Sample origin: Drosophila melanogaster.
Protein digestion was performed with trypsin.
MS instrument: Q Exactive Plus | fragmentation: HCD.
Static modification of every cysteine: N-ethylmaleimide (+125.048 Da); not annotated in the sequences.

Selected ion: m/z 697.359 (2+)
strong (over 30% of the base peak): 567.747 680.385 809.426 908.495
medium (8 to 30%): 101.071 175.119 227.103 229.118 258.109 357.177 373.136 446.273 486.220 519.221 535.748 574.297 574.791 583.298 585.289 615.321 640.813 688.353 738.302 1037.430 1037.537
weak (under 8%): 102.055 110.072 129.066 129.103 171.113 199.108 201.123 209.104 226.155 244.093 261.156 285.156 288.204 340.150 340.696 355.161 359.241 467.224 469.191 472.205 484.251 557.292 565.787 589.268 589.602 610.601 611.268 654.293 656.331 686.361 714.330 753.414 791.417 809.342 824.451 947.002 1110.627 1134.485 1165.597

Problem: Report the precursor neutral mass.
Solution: The neutral mass is 1392.703 Da, from (m/z − 1.00728) × 2.

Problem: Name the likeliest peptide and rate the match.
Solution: LDQEVEPHSALR - 99%

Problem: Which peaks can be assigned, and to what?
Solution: y6 680.385; y7 809.426; y8 908.495; y10-NH3²⁺ 574.791; b4 486.220; b3 357.177; y9 1037.537; immonium Q 101.071; y10-H2O²⁺ 574.297; y10²⁺ 583.298; y1 175.119; y11²⁺ 640.813; b2 229.118; y4 446.273; int(DQE) 373.136; precursor-H2O²⁺ 688.353; b5 585.289; int(EP) 227.103; int(DQEV) 472.205; b3-NH3 340.150; b6 714.330; int(DQ) 244.093; y3 359.241; a5 557.292; a2 201.123; immonium E 102.055; b4-NH3 469.191; y2 288.204; int(EP-CO) 199.108; y6²⁺ 340.696; y10 1165.597; immonium H 110.072; y7-H2O 791.417
Looks chimeric with: AGEPPMAGGGM(ox)GMGR, charge 2, m/z 696.30; its peaks: b2 129.066; b3 258.109; b4 355.161; b7 654.293; y8 738.302; y9 809.342; y11 1037.430; y12 1134.485